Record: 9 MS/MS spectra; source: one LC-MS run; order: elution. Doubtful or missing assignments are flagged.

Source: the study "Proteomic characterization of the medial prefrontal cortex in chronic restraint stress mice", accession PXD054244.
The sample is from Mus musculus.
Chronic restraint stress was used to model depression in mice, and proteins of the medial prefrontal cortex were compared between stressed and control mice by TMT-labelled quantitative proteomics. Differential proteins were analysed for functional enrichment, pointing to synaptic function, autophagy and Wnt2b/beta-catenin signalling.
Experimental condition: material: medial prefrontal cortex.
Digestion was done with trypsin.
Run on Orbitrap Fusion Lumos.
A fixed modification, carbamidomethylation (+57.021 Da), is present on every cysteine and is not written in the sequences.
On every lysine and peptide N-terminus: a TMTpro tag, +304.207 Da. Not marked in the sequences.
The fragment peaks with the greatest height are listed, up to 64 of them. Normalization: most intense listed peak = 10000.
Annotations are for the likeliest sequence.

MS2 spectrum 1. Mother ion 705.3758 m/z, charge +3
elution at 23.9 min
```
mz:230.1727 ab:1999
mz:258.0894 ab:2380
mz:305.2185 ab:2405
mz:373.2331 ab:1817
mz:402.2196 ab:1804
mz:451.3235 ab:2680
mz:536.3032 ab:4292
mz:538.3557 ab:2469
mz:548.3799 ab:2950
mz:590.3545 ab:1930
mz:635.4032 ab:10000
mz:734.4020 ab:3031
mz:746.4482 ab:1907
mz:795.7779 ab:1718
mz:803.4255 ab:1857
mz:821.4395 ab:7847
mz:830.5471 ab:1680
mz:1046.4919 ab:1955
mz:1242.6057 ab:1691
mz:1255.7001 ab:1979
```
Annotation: cleaved tag 305.2185, y4-H2O++ 373.2331, y1 451.3235, b3 536.3032, y2 538.3557, y3 635.4032, b5 734.4020, y4-NH3 746.4482, b6-H2O 803.4255, b6 821.4395
Suggested sequence: GSSPTSPCSSVQPSK
Conf.: strong, 90%

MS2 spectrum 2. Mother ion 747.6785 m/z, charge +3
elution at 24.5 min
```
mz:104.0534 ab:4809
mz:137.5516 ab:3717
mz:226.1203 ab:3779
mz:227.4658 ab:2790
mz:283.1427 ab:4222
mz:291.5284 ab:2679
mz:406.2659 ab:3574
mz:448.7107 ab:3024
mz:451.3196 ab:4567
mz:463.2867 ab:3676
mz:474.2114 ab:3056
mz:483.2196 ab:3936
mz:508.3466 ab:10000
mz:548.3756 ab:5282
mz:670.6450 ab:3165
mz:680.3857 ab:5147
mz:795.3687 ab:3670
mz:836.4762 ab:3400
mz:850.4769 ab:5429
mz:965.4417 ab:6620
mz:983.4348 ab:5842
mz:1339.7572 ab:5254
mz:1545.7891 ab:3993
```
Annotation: imm. M 104.0534, y1 451.3196, b2 463.2867, y2 508.3466, y4 680.3857, b5 795.3687, b7-H2O 965.4417, b7 983.4348
Suggested sequence: GTGCDTSMETGCGDGK
Conf.: strong, 90%

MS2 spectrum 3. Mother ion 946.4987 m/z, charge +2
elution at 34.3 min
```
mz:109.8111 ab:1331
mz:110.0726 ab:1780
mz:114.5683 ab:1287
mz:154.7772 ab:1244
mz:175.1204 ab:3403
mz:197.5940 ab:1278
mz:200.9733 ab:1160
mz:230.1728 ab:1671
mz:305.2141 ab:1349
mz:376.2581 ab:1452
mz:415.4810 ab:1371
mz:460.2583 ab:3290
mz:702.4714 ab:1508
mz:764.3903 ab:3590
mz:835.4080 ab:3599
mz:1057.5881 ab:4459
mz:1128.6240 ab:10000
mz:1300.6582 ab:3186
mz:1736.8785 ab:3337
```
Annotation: y1 175.1204, cleaved tag 305.2141, b1 376.2581, b5 764.3903, b6 835.4080, y9 1057.5881, y10 1128.6240, y12 1300.6582
Suggested sequence: ATDGDAPPNANILYR
Conf.: strong, 90%

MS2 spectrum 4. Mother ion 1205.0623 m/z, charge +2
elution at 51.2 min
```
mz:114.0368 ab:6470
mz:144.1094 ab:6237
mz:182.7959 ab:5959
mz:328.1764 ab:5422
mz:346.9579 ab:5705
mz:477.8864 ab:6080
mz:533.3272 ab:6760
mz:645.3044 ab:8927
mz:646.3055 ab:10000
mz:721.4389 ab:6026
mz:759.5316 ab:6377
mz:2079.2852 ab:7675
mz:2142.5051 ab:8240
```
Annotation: b2 533.3272, y5 645.3044
Suggested sequence: LDWLGNCSGLNDDSYGYR
Conf.: weak, 60%

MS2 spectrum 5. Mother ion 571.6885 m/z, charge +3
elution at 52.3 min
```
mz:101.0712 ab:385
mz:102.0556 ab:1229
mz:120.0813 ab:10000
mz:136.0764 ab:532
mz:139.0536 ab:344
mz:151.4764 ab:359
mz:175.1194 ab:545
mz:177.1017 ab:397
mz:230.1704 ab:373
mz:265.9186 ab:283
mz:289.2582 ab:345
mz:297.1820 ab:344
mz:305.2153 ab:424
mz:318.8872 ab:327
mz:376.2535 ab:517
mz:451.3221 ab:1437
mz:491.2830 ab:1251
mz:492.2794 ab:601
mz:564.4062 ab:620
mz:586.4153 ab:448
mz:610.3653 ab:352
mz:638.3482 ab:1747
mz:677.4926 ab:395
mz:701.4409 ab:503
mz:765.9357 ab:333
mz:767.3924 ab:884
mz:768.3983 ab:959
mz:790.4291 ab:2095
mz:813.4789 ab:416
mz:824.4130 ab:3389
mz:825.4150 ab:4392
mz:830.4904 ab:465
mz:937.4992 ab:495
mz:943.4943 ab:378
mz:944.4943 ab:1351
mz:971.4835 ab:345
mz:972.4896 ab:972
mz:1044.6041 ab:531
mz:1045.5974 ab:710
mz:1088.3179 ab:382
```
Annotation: imm. E 102.0556, imm. F 120.0813, cleaved tag 305.2153, b1 376.2535, y1 451.3221, y2 564.4062, y3 677.4926, b5 790.4291, b6 937.4992
Suggested sequence: AIGEDFVLLK
Conf.: very strong, 99%

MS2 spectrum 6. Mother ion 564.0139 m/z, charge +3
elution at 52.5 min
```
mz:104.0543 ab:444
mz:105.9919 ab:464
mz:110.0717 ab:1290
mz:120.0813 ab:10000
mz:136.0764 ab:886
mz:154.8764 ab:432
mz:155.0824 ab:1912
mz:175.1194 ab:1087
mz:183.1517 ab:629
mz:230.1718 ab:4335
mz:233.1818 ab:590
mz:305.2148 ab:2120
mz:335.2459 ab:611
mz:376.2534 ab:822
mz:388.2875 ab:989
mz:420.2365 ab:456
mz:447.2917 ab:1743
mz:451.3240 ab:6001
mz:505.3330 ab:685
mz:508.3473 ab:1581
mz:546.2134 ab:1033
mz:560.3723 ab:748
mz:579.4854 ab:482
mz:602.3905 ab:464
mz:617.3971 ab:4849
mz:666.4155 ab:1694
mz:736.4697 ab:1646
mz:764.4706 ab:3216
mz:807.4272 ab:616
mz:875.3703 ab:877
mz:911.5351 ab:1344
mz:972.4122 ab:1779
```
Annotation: imm. F 120.0813, cleaved tag 305.2148, b1 376.2534, b2 447.2917, y1 451.3240, y2 508.3473, b3 560.3723, b4 617.3971, y4 666.4155, a5 736.4697, b5 764.4706, b6 911.5351
Suggested sequence: AAIGFFITGGK
Conf.: very strong, 99%

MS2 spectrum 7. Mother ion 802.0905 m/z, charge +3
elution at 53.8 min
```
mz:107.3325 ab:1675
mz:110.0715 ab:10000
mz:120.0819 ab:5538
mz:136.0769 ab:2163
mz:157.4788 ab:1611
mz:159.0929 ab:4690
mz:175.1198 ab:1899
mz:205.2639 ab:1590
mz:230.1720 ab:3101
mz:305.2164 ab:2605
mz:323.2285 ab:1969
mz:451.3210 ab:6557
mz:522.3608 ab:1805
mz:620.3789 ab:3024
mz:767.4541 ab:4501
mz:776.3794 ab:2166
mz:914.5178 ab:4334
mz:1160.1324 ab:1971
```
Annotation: imm. H 110.0715, imm. F 120.0819, imm. W 159.0929, cleaved tag 305.2164, y1 451.3210, y2 522.3608, b3 620.3789, b4 767.4541, b5 914.5178
Suggested sequence: MALFFWQHGEEAMAK
Conf.: strong, 90%

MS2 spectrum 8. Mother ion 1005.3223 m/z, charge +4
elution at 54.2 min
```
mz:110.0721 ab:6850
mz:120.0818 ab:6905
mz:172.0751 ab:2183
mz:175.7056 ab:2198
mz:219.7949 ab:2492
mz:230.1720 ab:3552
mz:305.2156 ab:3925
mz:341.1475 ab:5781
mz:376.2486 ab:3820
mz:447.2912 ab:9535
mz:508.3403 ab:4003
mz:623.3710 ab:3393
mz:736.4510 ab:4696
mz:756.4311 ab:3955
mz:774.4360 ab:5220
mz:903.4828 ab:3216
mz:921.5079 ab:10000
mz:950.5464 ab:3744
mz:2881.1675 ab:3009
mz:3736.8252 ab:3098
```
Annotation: imm. H 110.0721, imm. F 120.0818, cleaved tag 305.2156, int. PQD 341.1475, b1 376.2486, b2 447.2912, y2 508.3403, y3 623.3710, y4 736.4510, b5-H2O 756.4311, b5 774.4360, b6-H2O 903.4828, b6 921.5079, y6 950.5464
Suggested sequence: AAPETFPQDIFSTGLKPVGGPVHLDVLDGK
Conf.: strong, 90%

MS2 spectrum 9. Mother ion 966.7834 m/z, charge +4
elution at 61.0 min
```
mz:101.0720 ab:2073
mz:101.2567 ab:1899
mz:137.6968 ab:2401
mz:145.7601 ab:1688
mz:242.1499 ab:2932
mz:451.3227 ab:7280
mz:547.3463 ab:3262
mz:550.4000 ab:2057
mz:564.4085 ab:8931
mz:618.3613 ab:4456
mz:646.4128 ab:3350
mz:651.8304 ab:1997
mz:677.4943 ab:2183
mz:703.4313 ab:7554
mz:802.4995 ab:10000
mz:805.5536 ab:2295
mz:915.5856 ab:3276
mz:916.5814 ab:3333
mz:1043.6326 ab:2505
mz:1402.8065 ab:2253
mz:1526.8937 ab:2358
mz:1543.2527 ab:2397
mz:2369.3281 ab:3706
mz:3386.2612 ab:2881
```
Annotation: imm. Q 101.0720, int. LQ 242.1499, y1 451.3227, b2 547.3463, y2 564.4085, b3 646.4128, y3 677.4943, b4 703.4313, b5 802.4995, y4 805.5536, b6 915.5856, b6 isotope 916.5814, b7 1043.6326, y10 1402.8065
Suggested sequence: ELVGVLQQLGFDISEEEVTAPAPATCQILK
Conf.: strong, 90%